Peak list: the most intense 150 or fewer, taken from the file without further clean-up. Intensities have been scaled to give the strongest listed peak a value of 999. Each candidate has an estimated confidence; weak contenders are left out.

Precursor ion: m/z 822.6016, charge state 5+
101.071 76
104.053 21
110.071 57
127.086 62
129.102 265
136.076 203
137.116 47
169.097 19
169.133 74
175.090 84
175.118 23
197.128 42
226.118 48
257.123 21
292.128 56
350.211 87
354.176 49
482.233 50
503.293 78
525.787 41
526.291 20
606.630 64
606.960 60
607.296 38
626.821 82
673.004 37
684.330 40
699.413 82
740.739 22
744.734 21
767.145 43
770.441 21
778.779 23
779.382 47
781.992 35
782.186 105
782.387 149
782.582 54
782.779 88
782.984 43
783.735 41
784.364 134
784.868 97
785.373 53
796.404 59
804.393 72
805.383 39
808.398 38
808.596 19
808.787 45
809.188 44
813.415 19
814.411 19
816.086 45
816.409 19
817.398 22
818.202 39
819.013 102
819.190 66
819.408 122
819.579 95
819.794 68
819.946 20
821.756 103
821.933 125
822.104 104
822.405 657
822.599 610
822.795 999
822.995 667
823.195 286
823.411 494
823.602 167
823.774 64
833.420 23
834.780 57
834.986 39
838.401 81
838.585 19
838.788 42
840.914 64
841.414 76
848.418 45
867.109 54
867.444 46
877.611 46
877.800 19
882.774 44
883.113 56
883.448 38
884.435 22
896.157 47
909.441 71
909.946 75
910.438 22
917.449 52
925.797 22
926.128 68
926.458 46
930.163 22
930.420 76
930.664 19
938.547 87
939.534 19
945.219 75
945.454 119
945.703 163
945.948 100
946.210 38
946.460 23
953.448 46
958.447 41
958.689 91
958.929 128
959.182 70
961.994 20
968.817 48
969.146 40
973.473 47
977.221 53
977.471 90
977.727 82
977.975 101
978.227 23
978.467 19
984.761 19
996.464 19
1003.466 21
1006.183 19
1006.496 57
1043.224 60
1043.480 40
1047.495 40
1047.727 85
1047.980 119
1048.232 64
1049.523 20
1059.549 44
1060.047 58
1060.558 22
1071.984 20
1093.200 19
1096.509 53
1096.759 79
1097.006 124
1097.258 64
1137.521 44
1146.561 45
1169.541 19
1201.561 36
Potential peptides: {"AMKDEEKMELQEMQLKEAKHIAEDSDRKYEEVAR at M+1": "high, 90%"}
PTMs: none
Elemental formula: C172H283N49O61S3
Theoretical neutral mass: 4106.9711 Da
Bonds covered: 13 of 33
From protein: Tropomyosin beta chain (TPM2, P07951)
Protein positions: 134-167
Precursor neutral mass: 4107.972 Da (M+1 peak)
Order taken from the database: A1-E9, L10-Q11, M13-Q14, L15-E17, A22-E23, S25-D26, R27-A33
Peak annotations:
  175.118 y1
  525.787 y8^2+
  626.821 y10^2+
  684.330 y11^2+
  784.364 y13^2+
  840.914 y14^2+
  909.441 y15^2+
  606.630 y15^3+
  973.473 y16^2+
  673.004 y17^3+
  796.404 y20^3+
  882.774 y22^3+
  925.797 y23^3+
  1006.183 y25^3+
  1137.521 b19-17^2+
  175.090 a2
  822.405 parent^5+
  101.071 immonium Q
  104.053 immonium M
  110.071 immonium H
  136.076 immonium Y
  526.291 y8^2+ 13C
  606.960 y15^3+ 13C
  607.296 y15^3+ 13C2
  784.868 y13^2+ 13C
  785.373 y13^2+ 13C2
  822.599 parent^5+ 13C
  822.795 parent^5+ 13C2
  822.995 parent^5+ 13C3
  841.414 y14^2+ 13C
  883.113 y22^3+ 13C
  883.448 y22^3+ 13C2
  909.946 y15^2+ 13C
  926.128 y23^3+ 13C
  926.458 y23^3+ 13C2

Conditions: This sample is of Homo sapiens origin. The study combines limited proteolysis with SILAC to find proteins whose conformation differs between the non-tumorigenic breast epithelial cell line MCF-10A and the breast cancer cell line MCF-7. Lysates from the two labelled cell lines were mixed and digested either with proteinase K then trypsin, or with trypsin alone. MCF-7 versus MCF-7 mixes served as a null control. Conditions of this sample: material: cell lysate; method: SILAC, Q Exactive; silac pair: MCF-10A vs MCF-7. The protease here was trypsin. Fragment ions were generated by HCD.